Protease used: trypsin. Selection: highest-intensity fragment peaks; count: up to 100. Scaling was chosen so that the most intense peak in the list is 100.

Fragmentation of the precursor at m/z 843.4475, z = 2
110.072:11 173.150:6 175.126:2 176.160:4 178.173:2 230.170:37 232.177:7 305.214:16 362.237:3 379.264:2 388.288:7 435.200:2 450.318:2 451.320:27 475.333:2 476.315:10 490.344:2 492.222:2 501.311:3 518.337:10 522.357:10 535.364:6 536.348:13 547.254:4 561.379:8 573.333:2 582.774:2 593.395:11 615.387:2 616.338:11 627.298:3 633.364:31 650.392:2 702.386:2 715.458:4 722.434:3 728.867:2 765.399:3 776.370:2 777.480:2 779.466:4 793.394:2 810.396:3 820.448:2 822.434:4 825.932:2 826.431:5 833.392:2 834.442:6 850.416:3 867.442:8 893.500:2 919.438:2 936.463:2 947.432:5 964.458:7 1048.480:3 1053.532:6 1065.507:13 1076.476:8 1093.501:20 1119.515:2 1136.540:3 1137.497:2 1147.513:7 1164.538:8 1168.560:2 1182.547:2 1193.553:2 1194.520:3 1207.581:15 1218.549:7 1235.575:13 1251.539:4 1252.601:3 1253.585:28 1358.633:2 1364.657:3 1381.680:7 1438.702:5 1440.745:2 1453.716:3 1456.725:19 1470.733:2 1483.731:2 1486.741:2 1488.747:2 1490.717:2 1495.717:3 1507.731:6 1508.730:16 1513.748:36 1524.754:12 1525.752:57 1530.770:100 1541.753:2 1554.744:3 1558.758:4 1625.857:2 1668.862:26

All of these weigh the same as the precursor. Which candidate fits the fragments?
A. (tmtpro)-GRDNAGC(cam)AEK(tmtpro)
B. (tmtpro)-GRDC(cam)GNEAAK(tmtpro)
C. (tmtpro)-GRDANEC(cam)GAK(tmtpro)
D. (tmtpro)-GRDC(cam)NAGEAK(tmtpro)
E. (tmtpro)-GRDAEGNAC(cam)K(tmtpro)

(tmtpro)-GRDC(cam)GNEAAK(tmtpro) (B). Matched b and y ions by option: 7 for A, 18 for B, 10 for C, 13 for D and 7 for E.

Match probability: 0.99
Ions assigned: b3 = 633.364, y1 = 451.320, b7 = 1093.501, cleaved tag = 305.214, a9 = 1207.581, a7 = 1065.507, b9 = 1235.575, y3 = 593.395, b3-NH3 = 616.338, b2 = 518.337, y2 = 522.357, b7-NH3 = 1076.476, b8 = 1164.538, b6 = 964.458, b8-NH3 = 1147.513, b9-NH3 = 1218.549, y7 = 1053.532, p-H2O^2+ = 834.442, b6-NH3 = 947.432, b7^2+ = 547.254, b5 = 850.416, a4 = 765.399, b1 = 362.237, y4 = 722.434, b2-NH3 = 501.311, a8 = 1136.540, b4 = 793.394, y8 = 1168.560, a6 = 936.463, y6 = 893.500, b8^2+ = 582.774, b4-NH3 = 776.370, b5-NH3 = 833.392, a2 = 490.344